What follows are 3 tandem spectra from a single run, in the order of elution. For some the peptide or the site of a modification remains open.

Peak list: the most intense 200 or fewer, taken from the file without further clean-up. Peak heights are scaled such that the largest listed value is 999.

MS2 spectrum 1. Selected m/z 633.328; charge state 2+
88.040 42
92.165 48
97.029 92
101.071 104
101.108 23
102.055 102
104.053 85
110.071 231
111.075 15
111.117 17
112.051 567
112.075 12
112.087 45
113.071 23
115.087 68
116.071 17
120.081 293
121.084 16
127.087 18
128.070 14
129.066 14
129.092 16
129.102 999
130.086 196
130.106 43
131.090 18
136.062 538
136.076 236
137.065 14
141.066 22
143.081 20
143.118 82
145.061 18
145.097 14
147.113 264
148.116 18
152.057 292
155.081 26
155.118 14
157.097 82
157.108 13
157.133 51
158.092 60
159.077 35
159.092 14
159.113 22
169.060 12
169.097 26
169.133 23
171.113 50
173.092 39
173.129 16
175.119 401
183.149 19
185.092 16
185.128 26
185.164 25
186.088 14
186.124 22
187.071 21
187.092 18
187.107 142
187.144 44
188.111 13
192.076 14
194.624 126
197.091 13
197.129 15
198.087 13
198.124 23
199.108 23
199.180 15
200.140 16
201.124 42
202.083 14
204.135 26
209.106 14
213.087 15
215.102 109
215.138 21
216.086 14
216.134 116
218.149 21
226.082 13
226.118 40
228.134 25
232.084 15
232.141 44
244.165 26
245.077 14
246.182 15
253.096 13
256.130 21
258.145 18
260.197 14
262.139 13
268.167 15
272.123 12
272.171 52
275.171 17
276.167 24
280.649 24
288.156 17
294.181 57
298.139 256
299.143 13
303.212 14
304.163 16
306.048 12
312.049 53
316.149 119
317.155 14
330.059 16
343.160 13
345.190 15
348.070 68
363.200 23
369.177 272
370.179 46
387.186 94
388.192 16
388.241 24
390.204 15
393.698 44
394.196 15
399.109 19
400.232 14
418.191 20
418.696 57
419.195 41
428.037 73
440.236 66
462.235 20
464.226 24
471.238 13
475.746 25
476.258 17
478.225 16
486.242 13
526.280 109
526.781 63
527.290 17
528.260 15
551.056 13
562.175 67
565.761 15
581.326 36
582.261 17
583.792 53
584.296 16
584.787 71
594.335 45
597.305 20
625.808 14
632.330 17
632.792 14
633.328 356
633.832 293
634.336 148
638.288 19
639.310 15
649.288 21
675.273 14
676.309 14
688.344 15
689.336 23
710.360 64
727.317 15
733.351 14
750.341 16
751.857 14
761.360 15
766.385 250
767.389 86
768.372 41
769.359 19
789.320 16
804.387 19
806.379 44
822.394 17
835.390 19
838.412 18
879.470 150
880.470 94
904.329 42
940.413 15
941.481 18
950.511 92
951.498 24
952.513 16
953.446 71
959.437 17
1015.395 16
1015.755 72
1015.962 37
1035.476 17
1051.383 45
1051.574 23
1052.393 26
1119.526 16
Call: no reliable match
Observed mass: 1264.641 Da

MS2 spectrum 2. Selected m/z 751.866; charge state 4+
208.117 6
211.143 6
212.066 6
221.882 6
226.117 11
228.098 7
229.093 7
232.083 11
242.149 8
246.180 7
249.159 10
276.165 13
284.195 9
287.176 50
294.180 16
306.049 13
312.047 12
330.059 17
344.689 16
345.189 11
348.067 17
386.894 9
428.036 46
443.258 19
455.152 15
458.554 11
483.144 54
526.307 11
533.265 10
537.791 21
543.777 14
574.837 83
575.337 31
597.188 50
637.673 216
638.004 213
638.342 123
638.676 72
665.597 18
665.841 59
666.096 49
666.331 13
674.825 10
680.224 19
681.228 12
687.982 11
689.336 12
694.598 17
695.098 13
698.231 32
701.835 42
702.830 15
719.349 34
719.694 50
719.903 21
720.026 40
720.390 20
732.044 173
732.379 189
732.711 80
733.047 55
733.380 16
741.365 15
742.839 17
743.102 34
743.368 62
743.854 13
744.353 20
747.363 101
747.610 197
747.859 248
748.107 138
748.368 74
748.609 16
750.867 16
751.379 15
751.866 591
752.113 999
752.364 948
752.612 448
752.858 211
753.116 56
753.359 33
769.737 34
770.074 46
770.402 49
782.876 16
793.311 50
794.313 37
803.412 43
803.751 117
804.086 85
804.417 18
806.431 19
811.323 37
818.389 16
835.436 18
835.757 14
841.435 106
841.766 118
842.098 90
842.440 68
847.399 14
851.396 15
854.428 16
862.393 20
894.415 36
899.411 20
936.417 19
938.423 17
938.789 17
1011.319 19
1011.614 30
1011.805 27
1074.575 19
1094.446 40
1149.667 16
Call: no peptide assigned
Observed mass: 3003.435 Da

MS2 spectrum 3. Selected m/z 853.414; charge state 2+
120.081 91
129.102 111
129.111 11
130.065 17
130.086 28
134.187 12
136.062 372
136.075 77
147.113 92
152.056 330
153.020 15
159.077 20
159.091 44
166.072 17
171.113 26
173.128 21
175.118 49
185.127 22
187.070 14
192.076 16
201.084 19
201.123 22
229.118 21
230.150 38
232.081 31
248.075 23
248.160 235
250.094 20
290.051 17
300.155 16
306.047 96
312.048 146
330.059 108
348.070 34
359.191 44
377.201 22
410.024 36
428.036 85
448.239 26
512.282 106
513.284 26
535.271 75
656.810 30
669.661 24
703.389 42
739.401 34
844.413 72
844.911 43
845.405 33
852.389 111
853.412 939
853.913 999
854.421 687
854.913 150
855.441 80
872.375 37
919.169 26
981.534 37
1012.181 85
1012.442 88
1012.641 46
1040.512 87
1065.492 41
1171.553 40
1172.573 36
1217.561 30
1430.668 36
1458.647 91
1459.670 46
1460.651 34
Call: [Formyl]-VRIDNLDWMSAETK
Conf.: 0.75
Observed mass: 1704.813 Da
Peak identities: 129.102 (y1-H2O) | 130.086 (y1-NH3) | 147.113 (y1) | 159.091 (Imm-W) | 230.150 (y2-H2O) | 248.160 (y2) | 359.191 (y3-H2O) | 377.201 (y3) | 448.239 (y4) | 512.282 (b4) | 513.284 (b4 iso1) | 535.271 (y5) | 739.401 (b6) | 844.413 (prec-H2O^2+) | 844.911 (prec-H2O^2+ iso1) | 845.405 (prec-H2O^2+ iso2) | 853.412 (prec^2+) | 853.913 (prec^2+ iso1) | 854.421 (prec^2+ iso2) | 1040.512 (b8) | 1171.553 (b9)

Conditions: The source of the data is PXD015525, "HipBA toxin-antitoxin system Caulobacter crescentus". The material is from Caulobacter vibrioides NA1000. The study examines three hipBA toxin-antitoxin modules in Caulobacter crescentus and their role in antibiotic persistence and phosphorylation of aminoacyl-tRNA synthetases. These runs are an initial phosphoproteome of unstressed wild-type NA1000 in exponential growth, analysed as strong cation exchange fractions enriched for phosphopeptides. Sample conditions: strain: NA1000; material: cells; genotype: wild type; time: exponential phase; medium: PYE; extract: SCX fraction, IMAC phosphopeptide enrichment. Cleaved with trypsin. Instrument: Q Exactive; fragmentation: HCD.